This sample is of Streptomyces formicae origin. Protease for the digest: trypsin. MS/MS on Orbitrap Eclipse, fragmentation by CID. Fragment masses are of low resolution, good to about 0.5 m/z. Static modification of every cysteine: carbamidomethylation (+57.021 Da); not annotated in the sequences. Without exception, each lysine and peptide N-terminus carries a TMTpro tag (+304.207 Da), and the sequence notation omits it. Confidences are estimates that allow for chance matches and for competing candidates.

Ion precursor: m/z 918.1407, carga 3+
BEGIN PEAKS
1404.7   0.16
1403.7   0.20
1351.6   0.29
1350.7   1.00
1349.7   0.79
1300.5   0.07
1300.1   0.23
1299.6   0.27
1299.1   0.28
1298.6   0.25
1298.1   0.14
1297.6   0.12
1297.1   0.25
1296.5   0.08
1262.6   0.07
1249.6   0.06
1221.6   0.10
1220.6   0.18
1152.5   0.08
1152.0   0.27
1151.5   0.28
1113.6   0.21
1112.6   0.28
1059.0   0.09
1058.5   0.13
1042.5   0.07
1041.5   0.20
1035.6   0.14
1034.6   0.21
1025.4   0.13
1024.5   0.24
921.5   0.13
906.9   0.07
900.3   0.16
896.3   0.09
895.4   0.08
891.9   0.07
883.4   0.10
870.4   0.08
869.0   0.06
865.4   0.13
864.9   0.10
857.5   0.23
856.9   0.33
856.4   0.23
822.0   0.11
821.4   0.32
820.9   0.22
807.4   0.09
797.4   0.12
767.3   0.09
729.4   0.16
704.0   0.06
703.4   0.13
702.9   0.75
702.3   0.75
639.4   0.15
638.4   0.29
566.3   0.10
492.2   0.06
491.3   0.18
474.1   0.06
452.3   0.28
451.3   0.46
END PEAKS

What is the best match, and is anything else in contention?
FWPADLWEPGHAQPSYDK (prob. 99%)

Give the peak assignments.
451.3 [y1], 566.3 [y2], 638.4 [b2], 639.4 [b2 M+1], 702.9 [y10^2+], 729.4 [y3], 821.4 [b11^2+], 856.9 [b12^2+], 921.5 [b5], 1024.5 [y6-17], 1025.4 [y6-17 M+1], 1034.6 [b6], 1035.6 [b6 M+1], 1041.5 [y6], 1042.5 [y6 M+1], 1112.6 [y7], 1113.6 [y7 M+1], 1151.5 [b17^2+ or y17^2+], 1220.6 [b7], 1221.6 [b7 M+1], 1249.6 [y8], 1349.7 [b8], 1403.7 [y10], 1404.7 [y10 M+1]

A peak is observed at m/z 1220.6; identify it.
The ion b7 accounts for m/z 1220.6: the first 7 residues (FWPADLW), charge 1+.

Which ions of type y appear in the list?
y1, y2, y3, y6, y7, y8 and y10.

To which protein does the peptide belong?
Phosphoribosylaminoimidazole-succinocarboxamide synthase (purC, A0A291QAU1), residues 232 to 249.

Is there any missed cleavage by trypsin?
No.